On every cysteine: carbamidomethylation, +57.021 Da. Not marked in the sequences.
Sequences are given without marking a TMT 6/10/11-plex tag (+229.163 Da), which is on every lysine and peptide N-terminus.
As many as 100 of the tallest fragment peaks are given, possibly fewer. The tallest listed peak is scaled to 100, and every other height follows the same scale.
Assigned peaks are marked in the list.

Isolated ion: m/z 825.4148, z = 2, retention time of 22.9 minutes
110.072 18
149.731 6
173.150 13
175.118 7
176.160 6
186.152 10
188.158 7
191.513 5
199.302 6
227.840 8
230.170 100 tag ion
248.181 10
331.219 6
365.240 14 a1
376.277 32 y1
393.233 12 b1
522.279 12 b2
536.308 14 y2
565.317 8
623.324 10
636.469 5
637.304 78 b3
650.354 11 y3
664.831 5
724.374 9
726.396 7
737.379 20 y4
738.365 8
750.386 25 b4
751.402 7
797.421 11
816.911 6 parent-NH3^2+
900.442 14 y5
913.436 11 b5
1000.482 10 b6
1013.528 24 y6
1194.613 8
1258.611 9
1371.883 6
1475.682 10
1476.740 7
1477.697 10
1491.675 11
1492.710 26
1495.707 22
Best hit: YEDLYSNCK
Estimated confidence: 99%
Lower-ranked matches: none
Chemical formula: C67[13C]8H114N14[15N]2O23S; Calculated mass: 1648.8173 Da; Precursor mass error: -1.3 ppm; Matched intensity: 58%; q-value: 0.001; From protein: Cysteine-rich secretory protein 3 (CRISP3, P54108); Protein's organism: Homo sapiens; Measured neutral mass: 1648.815 Da

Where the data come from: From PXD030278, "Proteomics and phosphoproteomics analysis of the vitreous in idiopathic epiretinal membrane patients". The sample is from Homo sapiens. Conditions of this sample: material: vitreous humor. Cleaved with trypsin. Instrument: Orbitrap Exploris 480; fragmentation: HCD.